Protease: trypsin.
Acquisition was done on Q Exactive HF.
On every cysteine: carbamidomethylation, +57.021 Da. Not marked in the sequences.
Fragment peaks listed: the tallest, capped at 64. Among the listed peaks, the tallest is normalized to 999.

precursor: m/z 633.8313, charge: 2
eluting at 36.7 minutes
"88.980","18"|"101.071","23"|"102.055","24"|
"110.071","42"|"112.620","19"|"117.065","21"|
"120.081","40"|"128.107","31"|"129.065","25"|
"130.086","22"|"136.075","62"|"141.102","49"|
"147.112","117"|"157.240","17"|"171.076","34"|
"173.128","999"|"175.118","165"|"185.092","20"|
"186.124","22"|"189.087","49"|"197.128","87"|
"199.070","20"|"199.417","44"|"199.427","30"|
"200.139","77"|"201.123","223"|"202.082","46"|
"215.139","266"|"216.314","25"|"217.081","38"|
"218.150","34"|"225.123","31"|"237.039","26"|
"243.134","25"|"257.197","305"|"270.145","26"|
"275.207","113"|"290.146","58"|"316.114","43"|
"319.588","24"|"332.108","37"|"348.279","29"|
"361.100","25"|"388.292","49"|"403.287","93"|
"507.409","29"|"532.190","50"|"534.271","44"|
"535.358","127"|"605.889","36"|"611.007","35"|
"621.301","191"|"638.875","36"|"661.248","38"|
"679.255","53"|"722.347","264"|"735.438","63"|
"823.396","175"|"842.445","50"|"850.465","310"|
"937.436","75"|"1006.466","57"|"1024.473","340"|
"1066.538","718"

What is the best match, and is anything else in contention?
- SLSEDAEFIKK | 0.99

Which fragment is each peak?
102.055 imm. E; 120.081 imm. F; 130.086 y1-NH3; 147.112 y1; 173.128 a2; 189.087 internal SE-CO; 199.070 internal SE-H2O; 201.123 b2; 217.081 internal SE; 257.197 y2-H2O; 270.145 b3-H2O; 275.207 y2; 316.114 internal EDA; 332.108 internal SED; 388.292 y3; 535.358 y4; 735.438 y6; 850.465 y7; 1066.538 y9
Another precursor seems to contribute: ELSNTTSMIDR (2+), giving 175.118 y1; 243.134 b2; 290.146 y2; 534.271 y4; 621.301 y5; 722.347 y6; 823.396 y7; 937.436 y8; 1024.473 y9